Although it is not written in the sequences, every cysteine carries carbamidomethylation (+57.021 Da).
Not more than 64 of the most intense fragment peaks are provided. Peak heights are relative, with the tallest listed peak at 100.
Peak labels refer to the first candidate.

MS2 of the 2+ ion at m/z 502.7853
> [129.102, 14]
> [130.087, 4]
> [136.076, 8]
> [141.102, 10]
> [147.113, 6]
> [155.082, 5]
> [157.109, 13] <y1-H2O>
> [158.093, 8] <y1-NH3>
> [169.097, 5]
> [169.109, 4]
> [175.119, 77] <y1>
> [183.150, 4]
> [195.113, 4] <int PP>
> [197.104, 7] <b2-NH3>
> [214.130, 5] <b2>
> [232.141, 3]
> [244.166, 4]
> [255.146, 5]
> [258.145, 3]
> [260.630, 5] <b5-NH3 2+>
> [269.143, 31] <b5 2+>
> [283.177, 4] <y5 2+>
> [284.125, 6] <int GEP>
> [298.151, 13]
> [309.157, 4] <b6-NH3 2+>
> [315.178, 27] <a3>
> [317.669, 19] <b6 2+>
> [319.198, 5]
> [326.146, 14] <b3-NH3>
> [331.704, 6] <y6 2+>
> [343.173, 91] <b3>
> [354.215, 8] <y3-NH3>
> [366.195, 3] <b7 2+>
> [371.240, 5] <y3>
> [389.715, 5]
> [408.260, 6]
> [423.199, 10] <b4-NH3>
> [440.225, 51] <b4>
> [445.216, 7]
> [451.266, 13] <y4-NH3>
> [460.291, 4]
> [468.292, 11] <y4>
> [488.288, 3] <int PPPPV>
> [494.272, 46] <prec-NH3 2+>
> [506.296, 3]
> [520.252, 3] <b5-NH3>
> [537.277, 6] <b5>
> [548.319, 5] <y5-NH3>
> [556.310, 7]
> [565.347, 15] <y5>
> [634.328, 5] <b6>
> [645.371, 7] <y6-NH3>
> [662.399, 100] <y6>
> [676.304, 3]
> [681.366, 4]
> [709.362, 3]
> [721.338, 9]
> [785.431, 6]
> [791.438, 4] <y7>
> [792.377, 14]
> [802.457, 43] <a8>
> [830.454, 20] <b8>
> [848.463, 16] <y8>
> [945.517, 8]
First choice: RGEPPPPVR
Probability correct: 99%
Alternative assignments: nothing close
Mods: none
Formula: C44H73N15O12
Share of listed intensity explained: 80%
Bond coverage: 8 of 8
Protein match: SLIT-ROBO Rho GTPase-activating protein 1 (SRGAP1, Q7Z6B7)
Residues: 851-859
Measured neutral mass: 1003.556 Da
Order not fixed by the main ion series: none

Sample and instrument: Taxonomy: Homo sapiens. Sample conditions: clinical group: histologically normal; time: fetal; material: brain; extract: basic reversed-phase peptide fractionation; method: basic reversed-phase fractionation, LTQ Orbitrap Elite; fraction: 03. Cleaved with trypsin. Fragmentation used: HCD.